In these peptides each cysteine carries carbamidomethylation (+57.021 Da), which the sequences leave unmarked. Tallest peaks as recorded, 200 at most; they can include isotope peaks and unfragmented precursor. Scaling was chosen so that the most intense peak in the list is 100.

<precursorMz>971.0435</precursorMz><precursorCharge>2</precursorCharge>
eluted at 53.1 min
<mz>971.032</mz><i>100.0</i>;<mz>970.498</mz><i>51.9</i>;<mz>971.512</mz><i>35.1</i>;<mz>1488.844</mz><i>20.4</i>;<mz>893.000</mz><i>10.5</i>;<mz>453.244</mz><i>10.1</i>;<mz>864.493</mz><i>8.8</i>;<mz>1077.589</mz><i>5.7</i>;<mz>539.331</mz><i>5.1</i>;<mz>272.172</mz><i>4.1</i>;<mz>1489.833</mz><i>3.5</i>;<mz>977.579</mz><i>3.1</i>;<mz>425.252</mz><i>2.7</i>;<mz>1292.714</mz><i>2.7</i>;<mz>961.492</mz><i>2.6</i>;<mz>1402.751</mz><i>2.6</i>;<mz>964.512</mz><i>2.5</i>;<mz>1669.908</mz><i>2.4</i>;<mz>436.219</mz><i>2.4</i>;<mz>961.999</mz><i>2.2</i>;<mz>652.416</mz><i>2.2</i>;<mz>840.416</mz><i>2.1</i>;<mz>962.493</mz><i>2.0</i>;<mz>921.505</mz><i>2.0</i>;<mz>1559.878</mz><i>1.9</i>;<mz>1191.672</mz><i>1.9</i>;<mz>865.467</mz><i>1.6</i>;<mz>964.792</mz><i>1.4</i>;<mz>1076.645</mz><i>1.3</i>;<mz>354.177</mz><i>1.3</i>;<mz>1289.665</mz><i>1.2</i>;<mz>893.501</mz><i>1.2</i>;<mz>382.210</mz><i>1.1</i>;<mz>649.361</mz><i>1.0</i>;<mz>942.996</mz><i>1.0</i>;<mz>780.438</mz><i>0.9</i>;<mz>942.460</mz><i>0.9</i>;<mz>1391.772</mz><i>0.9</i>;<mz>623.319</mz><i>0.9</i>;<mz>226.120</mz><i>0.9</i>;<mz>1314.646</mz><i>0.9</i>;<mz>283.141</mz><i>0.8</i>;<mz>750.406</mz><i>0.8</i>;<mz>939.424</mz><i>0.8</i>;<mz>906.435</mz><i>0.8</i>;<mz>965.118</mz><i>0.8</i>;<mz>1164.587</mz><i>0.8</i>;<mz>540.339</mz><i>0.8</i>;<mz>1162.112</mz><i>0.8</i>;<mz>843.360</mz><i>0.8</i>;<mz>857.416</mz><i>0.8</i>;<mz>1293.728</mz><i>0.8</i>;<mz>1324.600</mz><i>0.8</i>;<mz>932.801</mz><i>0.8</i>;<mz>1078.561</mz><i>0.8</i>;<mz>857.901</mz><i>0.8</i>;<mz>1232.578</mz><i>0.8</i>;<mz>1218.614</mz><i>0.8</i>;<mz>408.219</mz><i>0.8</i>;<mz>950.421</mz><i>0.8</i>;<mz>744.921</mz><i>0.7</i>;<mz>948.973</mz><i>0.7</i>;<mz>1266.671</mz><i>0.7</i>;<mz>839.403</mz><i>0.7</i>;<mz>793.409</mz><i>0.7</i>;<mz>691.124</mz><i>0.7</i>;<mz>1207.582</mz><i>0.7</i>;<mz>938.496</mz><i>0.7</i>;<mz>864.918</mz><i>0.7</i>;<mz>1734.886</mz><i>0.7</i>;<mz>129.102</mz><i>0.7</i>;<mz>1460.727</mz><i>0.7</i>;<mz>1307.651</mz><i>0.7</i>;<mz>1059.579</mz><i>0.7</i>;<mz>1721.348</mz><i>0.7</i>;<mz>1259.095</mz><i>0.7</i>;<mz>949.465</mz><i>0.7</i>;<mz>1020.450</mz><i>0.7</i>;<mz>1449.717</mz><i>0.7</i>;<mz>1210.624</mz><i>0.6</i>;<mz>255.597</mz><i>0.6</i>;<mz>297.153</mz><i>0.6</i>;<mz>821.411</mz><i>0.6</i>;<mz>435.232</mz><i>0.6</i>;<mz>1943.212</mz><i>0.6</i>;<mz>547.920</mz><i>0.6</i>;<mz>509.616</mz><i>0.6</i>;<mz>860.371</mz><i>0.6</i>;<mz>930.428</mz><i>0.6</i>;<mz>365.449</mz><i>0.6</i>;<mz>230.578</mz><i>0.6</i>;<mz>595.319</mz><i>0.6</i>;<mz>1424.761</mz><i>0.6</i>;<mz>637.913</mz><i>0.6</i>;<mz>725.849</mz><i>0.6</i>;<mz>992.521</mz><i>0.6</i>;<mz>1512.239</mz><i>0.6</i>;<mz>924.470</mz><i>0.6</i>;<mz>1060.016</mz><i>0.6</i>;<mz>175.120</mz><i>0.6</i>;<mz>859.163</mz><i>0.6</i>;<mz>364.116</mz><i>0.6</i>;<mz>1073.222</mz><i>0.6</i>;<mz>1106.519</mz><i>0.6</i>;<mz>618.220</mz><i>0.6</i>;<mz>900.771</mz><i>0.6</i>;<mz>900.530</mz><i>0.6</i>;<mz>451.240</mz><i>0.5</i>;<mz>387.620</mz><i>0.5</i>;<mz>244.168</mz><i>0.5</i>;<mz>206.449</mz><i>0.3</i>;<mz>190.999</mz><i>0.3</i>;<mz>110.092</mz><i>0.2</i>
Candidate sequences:
  VGPQAPVTDVLPDLPGIPR, probability 0.99
Modified residues: none
Formula: C88H145N23O26
Annotation: a(2) (129.102), y(1) (175.120), PQ internal (226.120), y(2) (272.172), GPQ internal (283.141), PQA internal (297.153), GPQA internal (354.177), b(4) (382.210), y(4)-NH3 (425.252), b(5)-H2O (435.232), b(5)-NH3 (436.219), b(5) (453.244), y(5) (539.331), y(5) iso1 (540.339), b(7) (649.361), y(6) (652.416), y(14)²⁺ (744.921), b(8) (750.406), y(15)²⁺ (780.438), y(8) (864.493), y(17)²⁺ (893.000), y(17)²⁺ iso1 (893.501), y(18)²⁺ (921.505), b(10) (964.512), y(9) (977.579), b(11)-H2O (1059.579), y(10) (1076.645), b(11) (1077.589), y(11) (1191.672), b(13) (1289.665), y(12) (1292.714), y(12) iso1 (1293.728), y(13) (1391.772), b(14) (1402.751), y(14) (1488.844), y(15) (1559.878), b(17) (1669.908)

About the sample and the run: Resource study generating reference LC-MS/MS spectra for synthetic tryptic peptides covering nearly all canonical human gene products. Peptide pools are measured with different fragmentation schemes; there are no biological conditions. The sample: run type: standard. Fragmentation = HCD. Material: synthetic peptides.